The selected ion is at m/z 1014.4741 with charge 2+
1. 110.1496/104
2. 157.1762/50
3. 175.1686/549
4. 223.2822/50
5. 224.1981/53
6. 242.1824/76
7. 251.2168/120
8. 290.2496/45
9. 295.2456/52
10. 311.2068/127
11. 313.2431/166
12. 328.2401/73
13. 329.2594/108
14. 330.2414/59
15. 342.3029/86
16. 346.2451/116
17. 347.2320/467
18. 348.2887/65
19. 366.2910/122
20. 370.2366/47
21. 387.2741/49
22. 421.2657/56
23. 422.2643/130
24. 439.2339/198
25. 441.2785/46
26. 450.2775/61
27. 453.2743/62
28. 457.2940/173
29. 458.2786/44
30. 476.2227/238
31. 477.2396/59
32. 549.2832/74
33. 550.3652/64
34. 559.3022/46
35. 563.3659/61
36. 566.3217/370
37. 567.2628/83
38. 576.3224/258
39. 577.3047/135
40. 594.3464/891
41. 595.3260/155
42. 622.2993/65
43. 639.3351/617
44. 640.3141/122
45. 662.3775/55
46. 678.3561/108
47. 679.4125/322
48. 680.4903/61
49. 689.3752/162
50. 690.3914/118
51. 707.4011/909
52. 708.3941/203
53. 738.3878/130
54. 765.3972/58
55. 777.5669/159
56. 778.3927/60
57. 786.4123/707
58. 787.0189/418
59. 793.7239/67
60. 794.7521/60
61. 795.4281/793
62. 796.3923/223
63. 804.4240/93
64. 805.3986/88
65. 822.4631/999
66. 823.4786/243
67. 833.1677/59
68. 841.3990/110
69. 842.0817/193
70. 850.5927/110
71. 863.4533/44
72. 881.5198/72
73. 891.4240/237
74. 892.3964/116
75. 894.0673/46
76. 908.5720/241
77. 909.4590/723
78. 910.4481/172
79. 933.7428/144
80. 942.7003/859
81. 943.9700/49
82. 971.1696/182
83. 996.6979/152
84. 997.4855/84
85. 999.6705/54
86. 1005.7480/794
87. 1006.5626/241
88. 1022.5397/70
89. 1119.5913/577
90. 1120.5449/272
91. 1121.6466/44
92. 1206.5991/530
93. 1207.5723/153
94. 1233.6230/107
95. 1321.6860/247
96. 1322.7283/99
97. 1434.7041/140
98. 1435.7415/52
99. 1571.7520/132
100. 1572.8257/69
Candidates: {"SGPSQHLDSPNIGVYEGDR": 0.60}
Observed mass: 2026.934 Da
Fragment annotation:
841.3990 b16 2+
891.4240 y8-NH3
892.3964 b9-NH3
1434.7041 y13
1571.7520 y14

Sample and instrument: Fragmentation = HCD. These are synthetic peptides, not a digest.